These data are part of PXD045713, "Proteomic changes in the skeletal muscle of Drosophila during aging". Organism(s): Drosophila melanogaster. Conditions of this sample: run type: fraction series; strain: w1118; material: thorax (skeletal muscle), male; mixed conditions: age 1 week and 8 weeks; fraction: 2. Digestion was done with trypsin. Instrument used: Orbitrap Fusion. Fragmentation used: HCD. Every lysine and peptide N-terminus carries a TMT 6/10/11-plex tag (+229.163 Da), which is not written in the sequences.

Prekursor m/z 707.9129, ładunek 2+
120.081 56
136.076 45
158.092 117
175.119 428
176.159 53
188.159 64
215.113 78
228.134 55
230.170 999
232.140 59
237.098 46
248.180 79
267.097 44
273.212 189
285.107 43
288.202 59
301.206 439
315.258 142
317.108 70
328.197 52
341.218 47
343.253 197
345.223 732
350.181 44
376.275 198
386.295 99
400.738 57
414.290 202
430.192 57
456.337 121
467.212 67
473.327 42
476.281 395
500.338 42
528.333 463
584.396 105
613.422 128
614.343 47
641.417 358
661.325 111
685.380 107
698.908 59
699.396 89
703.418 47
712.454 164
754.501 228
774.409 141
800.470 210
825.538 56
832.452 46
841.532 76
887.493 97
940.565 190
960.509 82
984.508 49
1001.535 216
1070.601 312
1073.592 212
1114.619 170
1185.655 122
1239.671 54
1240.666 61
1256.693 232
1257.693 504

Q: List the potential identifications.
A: AINILSNDLGR
Confidence in the match: 0.99

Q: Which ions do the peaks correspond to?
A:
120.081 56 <none>
136.076 45 <none>
158.092 117 <y1-NH3+>
175.119 428 <y1+>
176.159 53 <none>
188.159 64 <none>
215.113 78 <y2-NH3+>
228.134 55 <internal IN>
230.170 999 <intact tag>
232.140 59 <y2+>
237.098 46 <none>
248.180 79 <none>
267.097 44 <none>
273.212 189 <a1+>
285.107 43 <none>
288.202 59 <none>
301.206 439 <b1+>
315.258 142 <none>
317.108 70 <internal SND>
328.197 52 <y3-NH3+>
341.218 47 <internal INI>
343.253 197 <none>
345.223 732 <y3+>
350.181 44 <none>
376.275 198 <none>
386.295 99 <a2+>
400.738 57 <none>
414.290 202 <b2+>
430.192 57 <internal LSND>
456.337 121 <none>
467.212 67 <none>
473.327 42 <none>
476.281 395 <none>
500.338 42 <a3+>
528.333 463 <b3+>
584.396 105 <none>
613.422 128 <a4+>
614.343 47 <none>
641.417 358 <b4+>
661.325 111 <y6+>
685.380 107 <none>
698.908 59 <prec-H2O++>
699.396 89 <prec-NH3++>
703.418 47 <none>
712.454 164 <none>
754.501 228 <b5+>
774.409 141 <y7+>
800.470 210 <none>
825.538 56 <none>
832.452 46 <none>
841.532 76 <b6+>
887.493 97 <y8+>
940.565 190 <none>
960.509 82 <none>
984.508 49 <y9-NH3+>
1001.535 216 <y9+>
1070.601 312 <b8+>
1073.592 212 <none>
1114.619 170 <y10+>
1185.655 122 <none>
1239.671 54 <none>
1240.666 61 <none>
1256.693 232 <none>
1257.693 504 <none>

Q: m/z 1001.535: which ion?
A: m/z 1001.535 is identified as y9+, representing the last 9 residues (NILSNDLGR), charge 1+.

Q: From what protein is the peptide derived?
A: LD17001p (rdog, Q961D3), residues 190 to 200.

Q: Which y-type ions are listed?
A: y1, y2, y3, y6, y7, y8, y9 and y10.